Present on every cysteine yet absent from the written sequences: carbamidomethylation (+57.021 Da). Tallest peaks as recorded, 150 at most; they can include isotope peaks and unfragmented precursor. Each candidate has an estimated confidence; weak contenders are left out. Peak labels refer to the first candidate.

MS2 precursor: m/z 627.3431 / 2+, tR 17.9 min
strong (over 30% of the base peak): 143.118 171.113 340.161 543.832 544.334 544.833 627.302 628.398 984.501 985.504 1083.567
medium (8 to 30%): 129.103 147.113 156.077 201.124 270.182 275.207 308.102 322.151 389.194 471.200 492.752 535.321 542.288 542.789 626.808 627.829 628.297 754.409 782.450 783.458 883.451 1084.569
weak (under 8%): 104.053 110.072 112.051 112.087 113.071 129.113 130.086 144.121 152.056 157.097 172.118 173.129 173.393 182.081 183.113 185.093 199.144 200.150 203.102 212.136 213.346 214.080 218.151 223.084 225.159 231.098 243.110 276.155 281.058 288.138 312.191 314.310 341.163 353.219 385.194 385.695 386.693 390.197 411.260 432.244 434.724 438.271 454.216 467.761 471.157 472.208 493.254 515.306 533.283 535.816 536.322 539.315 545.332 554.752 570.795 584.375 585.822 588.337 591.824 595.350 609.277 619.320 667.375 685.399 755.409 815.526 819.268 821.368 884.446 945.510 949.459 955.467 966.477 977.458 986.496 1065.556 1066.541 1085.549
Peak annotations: y1-H2O (129.103), y1-NH3 (130.086), a2 (143.118), a2 isotope (144.121), y1 (147.113), b2 (171.113), b2 isotope (172.118), internal VT-CO (173.129), internal VT-H2O (183.113), internal VV (199.144), internal VT (201.124), internal TE-CO (203.102), internal TE (231.098), b3 (270.182), y2 (275.207), b4-H2O (353.219), y3 (438.271), y8++ (492.752), y8++ isotope (493.254), y9-H2O++ (533.283), y4 (539.315), y9++ (542.288), y9++ isotope (542.789), y10++ (591.824), y5 (667.375), y6 (754.409), y6 isotope (755.409), y7 (883.451), y8 (984.501), y8 isotope (985.504), y9-H2O (1065.556), y9-NH3 (1066.541), y9 (1083.567), y9 isotope (1084.569)
Possible peptides: {"AVVTESQTYKK": "very strong"}
Modifications: none | Chemical formula: C55H92N14O19 | Calculated mass: 1252.6663 Da | Cleavages seen: 10 of 10 | Source protein: E3 ubiquitin-protein ligase HERC2 (HERC2, O95714) | Position in protein: 2543-2553 | Taxon: Homo sapiens

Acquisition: The sample material stems from Homo sapiens. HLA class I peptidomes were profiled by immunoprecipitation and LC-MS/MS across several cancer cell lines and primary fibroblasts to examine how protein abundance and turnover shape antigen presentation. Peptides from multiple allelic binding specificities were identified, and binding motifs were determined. Sample details: strain: SUP-B15; material: cells; extract: HLA class I bound peptides (immunoprecipitation); method: Q Exactive. Fragmentation was carried out by HCD.